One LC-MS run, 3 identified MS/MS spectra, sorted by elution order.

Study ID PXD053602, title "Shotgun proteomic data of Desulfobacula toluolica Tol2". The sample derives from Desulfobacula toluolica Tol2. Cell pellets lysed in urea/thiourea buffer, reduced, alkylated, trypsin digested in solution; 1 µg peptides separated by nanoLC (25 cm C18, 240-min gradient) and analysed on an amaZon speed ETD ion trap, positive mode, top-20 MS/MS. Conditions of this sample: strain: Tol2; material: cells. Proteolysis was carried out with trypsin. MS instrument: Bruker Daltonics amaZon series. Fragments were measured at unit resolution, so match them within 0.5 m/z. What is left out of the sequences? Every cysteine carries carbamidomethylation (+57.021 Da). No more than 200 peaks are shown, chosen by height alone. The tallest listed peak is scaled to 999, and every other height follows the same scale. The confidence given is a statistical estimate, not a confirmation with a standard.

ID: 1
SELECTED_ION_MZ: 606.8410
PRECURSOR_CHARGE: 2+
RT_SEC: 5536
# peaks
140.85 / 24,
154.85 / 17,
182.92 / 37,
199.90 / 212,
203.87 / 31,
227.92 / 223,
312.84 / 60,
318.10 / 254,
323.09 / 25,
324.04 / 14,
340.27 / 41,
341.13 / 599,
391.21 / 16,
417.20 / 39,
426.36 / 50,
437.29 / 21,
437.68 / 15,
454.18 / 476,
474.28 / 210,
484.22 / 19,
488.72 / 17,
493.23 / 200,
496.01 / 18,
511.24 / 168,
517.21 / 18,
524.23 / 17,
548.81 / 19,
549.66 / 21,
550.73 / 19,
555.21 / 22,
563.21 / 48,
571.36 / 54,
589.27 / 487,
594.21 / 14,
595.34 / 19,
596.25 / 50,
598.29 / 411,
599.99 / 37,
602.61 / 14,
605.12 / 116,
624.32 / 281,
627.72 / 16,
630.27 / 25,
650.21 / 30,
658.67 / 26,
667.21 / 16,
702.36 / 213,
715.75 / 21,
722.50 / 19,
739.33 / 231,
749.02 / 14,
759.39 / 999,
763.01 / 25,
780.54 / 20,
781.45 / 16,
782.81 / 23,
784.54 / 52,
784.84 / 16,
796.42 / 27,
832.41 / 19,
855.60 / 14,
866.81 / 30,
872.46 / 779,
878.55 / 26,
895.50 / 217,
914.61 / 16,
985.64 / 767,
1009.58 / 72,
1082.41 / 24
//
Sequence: NIIIGIDGVNGK (prob. 0.99)
Peak annotations: 759.39 y8, 872.46 y9, 985.64 y10, 341.13 b3, 589.27 y6, 454.18 b4, 598.29 parent-18^2, 624.32 b6, 318.10 y3, 739.33 b7, 227.92 b2, 895.50 b9, 702.36 y7, 199.90 a2, 474.28 y5, 493.23 b5-18 or y10^2, 511.24 b5, 1009.58 b10, 571.36 y6-18, 426.36 a4, 417.20 y4, 796.42 b8, 878.55 b9-17, 323.09 b3-18, 437.29 b4-17

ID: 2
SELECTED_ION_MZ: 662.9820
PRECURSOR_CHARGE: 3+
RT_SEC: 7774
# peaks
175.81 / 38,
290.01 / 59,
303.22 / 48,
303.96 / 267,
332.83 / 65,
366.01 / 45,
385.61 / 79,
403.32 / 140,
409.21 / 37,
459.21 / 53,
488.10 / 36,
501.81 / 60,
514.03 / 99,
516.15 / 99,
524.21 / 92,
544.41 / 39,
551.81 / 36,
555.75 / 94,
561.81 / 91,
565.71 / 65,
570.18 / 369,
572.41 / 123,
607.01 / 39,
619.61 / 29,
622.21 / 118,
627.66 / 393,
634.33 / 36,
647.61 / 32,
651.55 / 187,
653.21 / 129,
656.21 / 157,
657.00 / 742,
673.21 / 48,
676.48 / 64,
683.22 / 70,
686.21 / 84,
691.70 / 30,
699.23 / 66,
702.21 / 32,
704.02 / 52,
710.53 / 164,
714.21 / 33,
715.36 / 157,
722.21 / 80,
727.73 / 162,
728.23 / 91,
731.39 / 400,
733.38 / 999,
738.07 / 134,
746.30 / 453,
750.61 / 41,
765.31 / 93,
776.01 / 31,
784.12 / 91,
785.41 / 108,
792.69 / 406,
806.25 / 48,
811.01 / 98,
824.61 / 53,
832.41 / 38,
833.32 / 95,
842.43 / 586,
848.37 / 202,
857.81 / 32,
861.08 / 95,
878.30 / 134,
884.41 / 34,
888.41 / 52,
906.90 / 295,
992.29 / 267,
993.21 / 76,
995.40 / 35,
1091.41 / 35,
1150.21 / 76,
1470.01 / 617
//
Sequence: RVNFDVFNFDGCIVER (prob. 0.99)
Peak annotations: 733.38 y6, 842.43 b14^2, 792.69 b13^2, 731.39 b6, 627.66 b10^2, 570.18 b9^2, 906.90 b15^2 or y15-18^2, 303.96 y2, 992.29 b8, 848.37 y7, 715.36 y6-18, 656.21 b11^2, 403.32 y3, 878.30 b7, 516.15 y4, 833.32 b14-18^2, 555.75 y9^2, 784.12 b13-18^2, 993.21 b8+i, 676.48 y5, 995.40 y8

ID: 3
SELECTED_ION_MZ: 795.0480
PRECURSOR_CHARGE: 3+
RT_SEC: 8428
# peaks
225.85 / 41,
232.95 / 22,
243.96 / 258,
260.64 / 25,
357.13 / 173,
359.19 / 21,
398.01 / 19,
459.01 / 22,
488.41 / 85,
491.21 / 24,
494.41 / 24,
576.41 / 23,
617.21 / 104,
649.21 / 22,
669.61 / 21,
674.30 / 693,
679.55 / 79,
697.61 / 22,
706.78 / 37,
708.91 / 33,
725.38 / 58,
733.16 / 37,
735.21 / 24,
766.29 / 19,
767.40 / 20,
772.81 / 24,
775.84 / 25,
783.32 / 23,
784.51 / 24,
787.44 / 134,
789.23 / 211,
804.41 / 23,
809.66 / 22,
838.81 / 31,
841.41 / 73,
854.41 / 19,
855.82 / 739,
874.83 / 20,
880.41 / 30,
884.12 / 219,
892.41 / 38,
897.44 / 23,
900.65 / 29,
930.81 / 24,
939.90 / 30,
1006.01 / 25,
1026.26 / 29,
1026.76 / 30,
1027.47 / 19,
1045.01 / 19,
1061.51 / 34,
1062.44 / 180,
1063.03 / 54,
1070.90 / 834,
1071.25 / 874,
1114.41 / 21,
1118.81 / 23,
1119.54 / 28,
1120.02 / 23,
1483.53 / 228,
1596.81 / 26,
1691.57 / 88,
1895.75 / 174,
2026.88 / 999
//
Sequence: FLPEHLCEPSSDALLGEMLPK (prob. 0.99)
Peak annotations: 2026.88 b18, 1070.90 b19^2, 855.82 b15^2, 674.30 y6, 243.96 y2, 1483.53 b13, 884.12 b16^2, 789.23 parent-18^3, 1062.44 y19^2, 1895.75 b17, 357.13 y3, 787.44 y7, 617.21 y5, 1691.57 b15-18, 488.41 y4, 679.55 y13^2, 706.78 b12^2, 1061.51 b19-18^2, 880.41 y16^2, 900.65 y8, 1026.26 b8, 1596.81 b14, 897.44 b7, 649.21 b11^2, 232.95 a2, 874.83 b16-18^2